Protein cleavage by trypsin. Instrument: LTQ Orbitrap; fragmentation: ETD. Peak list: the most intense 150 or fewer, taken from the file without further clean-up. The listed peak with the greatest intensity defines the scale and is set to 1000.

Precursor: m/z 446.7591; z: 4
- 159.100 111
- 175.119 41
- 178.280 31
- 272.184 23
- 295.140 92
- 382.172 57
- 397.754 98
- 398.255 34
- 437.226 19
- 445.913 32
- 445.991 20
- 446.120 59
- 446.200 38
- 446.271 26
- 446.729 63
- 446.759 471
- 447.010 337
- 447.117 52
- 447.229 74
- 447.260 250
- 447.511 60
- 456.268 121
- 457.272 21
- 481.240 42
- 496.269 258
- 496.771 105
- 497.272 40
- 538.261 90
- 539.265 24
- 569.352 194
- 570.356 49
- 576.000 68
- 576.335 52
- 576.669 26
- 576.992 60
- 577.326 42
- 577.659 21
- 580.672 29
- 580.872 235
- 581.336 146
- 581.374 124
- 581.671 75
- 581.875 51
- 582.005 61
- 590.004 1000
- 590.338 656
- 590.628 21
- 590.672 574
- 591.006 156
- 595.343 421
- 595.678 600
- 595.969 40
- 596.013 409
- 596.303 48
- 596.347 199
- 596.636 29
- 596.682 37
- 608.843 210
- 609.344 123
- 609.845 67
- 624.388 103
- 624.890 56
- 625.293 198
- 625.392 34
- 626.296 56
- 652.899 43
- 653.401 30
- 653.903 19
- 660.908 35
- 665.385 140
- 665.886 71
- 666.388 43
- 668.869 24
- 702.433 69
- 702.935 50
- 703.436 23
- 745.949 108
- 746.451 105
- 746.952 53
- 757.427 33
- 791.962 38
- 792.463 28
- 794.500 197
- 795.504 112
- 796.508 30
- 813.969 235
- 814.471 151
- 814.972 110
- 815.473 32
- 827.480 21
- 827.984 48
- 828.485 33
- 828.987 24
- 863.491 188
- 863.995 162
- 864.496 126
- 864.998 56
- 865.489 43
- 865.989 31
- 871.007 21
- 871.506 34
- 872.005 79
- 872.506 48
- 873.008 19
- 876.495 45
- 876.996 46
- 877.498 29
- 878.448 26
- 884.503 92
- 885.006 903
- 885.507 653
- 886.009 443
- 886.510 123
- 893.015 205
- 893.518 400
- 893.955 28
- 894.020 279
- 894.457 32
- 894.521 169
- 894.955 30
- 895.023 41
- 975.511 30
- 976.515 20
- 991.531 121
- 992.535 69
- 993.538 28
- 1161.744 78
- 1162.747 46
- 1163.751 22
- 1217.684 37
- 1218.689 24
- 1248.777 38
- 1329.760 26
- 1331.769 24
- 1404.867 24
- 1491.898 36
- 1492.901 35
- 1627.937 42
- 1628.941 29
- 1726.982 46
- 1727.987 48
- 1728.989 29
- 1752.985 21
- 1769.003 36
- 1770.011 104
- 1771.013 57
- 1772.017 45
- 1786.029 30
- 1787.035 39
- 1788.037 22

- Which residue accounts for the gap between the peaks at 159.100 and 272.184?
  Measured gap 113.084 versus residue mass 113.084: a match to leucine or isoleucine (L/I).

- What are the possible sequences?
  NYSVGSRPLKPLSPLR, probability 0.99

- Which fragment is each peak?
  595.678 parent+++ isotope, 446.759 parent++++, 595.343 parent+++, 596.013 parent+++ 2nd isotope, 447.010 parent++++ isotope, 496.269 c9++, 447.260 parent++++ 2nd isotope, 813.969 c15++, 608.843 c11++, 596.347 parent+++ 3rd isotope, 625.293 c6+, 794.500 z7+, 569.352 z5+, 814.471 c15++ isotope, 665.385 c12++, 609.344 c11++ isotope, 991.531 c9+, 456.268 z4+, 795.504 z7+H+, 159.100 z1+, 814.972 c15++ 2nd isotope, 745.949 z14++, 496.771 c9++ isotope, 746.451 z14++ isotope, 624.388 z11++, 397.754 z7++, 295.140 c2+, 538.261 c5+, 1161.744 z10+H+, 665.886 c12++ isotope, 702.433 z13++, 992.535 c9+ isotope, 609.845 c11++ 2nd isotope, 447.511 parent++++ 3rd isotope, 382.172 c3+, 626.296 c6+ isotope, 624.890 z11++ isotope, 746.952 z14++ 2nd isotope, 702.935 z13++ isotope, 570.356 z5+ isotope, 1162.747 z10+H+ isotope, 652.899 z12++, 666.388 c12++ 2nd isotope, 481.240 c4+, 175.119 y1+, 497.272 c9++ 2nd isotope, 1248.777 z11+H+, 1491.898 z14+H+, 1492.901 z14+H+ isotope, 625.392 z11++ 2nd isotope, 398.255 z7++ isotope, 757.427 c14++, 815.473 c15++ 3rd isotope, 653.401 z12++ isotope, 796.508 z7+H+ isotope, 993.538 c9+ 2nd isotope, 1329.760 c12+, 1404.867 z13+H+, 539.265 c5+ isotope, 703.436 z13++ 2nd isotope, 272.184 z2+, 1163.751 z10+H+ 2nd isotope, 457.272 z4+ isotope, 827.480 z15++, 653.903 z12++ 2nd isotope

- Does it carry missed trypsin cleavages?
  No missed sites.

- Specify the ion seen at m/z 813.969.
  The ion at m/z 813.969 is c15++, corresponding to the first 15 residues (NYSVGSRPLKPLSPL), charge 2+.

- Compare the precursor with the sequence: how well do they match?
  Theoretical m/z = 446.7599, thus error = -1.8 ppm.